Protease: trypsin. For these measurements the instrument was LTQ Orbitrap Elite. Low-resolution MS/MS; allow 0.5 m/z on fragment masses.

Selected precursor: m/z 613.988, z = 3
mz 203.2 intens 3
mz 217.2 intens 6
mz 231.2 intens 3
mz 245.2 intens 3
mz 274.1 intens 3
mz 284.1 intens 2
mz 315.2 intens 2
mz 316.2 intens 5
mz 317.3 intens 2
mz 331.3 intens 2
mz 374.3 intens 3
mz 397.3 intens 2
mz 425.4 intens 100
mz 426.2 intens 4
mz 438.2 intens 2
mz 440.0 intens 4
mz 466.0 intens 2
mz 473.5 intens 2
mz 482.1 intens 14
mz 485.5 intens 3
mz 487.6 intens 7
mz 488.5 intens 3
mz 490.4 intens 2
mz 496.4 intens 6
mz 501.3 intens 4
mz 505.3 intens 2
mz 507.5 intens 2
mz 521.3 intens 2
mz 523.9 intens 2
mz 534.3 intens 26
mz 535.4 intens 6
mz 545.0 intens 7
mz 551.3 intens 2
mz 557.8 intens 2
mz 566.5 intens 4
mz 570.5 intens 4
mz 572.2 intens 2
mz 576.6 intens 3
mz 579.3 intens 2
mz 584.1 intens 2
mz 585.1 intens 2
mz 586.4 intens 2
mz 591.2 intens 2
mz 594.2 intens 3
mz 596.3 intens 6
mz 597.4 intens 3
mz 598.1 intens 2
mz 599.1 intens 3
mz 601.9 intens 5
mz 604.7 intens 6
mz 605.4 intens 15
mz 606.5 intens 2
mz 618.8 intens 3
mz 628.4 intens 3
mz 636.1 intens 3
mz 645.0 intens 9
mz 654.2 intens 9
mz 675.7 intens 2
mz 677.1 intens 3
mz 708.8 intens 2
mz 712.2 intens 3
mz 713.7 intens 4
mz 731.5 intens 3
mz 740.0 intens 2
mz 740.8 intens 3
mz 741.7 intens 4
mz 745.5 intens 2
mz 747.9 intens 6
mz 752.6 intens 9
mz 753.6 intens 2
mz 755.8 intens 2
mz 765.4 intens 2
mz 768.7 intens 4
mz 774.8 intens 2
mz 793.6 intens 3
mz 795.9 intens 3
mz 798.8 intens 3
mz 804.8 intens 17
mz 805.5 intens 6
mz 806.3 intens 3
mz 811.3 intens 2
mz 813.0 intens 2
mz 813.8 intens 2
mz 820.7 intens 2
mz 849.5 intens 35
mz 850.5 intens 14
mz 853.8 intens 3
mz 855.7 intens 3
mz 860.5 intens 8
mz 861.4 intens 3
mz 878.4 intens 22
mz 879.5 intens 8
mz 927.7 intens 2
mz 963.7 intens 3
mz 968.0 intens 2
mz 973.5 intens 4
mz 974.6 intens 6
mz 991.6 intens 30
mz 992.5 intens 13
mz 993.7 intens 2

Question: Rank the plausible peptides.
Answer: EPQQTFFLPFAPYVR
How sure: 0.99

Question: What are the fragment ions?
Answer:
ion	m/z
y7 2+	425.4
y7	849.5
b8	991.6
y4	534.3
b7	878.4
y5	605.4
y7 isotope	850.5
y8 2+	482.1
b8 isotope	992.5
b11-H2O 2+	645.0
b11 2+	654.2
y6	752.6
b7-H2O	860.5
b7 isotope	879.5
y4 isotope	535.4
b7-H2O isotope	861.4
b6	731.5
y6 isotope	753.6
y5 isotope	606.5

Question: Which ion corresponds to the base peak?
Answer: The peak at m/z 425.4 is y7 2+: the last 7 residues (PFAPYVR), charge 2+.

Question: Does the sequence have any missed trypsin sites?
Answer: None were missed.

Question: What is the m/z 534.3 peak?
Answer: The ion at m/z 534.3 is y4, corresponding to the last 4 residues (PYVR), charge 1+.